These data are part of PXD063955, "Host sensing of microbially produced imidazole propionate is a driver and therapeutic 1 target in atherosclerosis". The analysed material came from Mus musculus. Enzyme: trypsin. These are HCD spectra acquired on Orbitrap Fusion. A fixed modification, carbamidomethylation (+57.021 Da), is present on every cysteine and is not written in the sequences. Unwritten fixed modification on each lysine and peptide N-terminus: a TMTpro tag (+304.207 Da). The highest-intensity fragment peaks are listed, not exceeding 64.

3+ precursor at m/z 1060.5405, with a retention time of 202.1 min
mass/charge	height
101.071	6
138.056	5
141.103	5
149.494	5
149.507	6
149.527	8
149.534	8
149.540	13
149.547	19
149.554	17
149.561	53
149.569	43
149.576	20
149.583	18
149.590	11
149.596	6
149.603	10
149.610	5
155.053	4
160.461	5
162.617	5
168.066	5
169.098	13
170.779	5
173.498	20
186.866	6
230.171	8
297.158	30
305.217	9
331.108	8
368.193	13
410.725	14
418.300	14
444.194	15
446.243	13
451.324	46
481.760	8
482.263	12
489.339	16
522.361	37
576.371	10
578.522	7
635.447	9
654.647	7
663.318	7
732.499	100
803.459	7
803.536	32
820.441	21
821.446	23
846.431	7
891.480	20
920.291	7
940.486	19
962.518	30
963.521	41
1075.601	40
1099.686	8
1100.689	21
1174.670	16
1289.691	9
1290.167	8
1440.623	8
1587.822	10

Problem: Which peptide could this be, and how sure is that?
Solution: LASEDAALVDDDEESDTPAQAPLAK
Certainty: 99%

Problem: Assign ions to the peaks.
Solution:
101.071 immonium Q
297.158 int(PAQ)
305.217 intact tag
368.193 int(PAQA)
418.300 b1
451.324 y1
489.339 b2
522.361 y2
576.371 b3
635.447 y3
732.499 y4
803.536 y5
820.441 b5
891.480 b6
962.518 b7
1075.601 b8
1099.686 y8
1174.670 b9
1289.691 b10

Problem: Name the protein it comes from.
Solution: Coiled-coil and C2 domain-containing protein 1B (Cc2d1b, Q8BRN9), residues 470 to 494.

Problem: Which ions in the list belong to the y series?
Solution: y1, y2, y3, y4, y5 and y8.